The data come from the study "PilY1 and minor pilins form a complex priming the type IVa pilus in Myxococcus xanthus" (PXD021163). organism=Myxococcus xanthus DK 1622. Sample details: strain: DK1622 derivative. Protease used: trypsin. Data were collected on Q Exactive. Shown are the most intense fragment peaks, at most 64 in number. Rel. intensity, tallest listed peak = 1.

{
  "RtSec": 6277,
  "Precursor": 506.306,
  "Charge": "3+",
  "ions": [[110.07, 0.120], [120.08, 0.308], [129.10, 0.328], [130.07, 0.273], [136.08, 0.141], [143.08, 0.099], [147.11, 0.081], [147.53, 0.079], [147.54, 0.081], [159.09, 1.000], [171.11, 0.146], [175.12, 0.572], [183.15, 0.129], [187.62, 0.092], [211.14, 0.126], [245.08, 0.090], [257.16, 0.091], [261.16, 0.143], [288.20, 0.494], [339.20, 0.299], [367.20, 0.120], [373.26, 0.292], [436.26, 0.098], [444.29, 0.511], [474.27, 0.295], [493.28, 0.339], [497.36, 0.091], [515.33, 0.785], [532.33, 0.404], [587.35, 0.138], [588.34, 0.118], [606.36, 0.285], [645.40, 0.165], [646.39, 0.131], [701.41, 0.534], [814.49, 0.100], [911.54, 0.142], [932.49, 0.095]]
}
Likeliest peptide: LGPPQLPLWAAVVR (near certain)
Theoretical neutral mass: 1515.8926 Da; Intensity explained: 60%; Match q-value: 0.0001; Source protein: tRNA nucleotidyltransferase/poly(A) polymerase family protein (MXAN_3498, Q1D6N1)
Fragment ions:
159.09	immonium W
515.33	y5
175.12	y1
701.41	y6
444.29	y4
493.28	b5
339.20	internal PQL
373.26	y3
606.36	b6
171.11	b2
911.54	y8
646.39	internal PPQLPL
183.15	internal LP-CO
211.14	internal LP
814.49	y7
143.08	internal AA
257.16	y2-NH3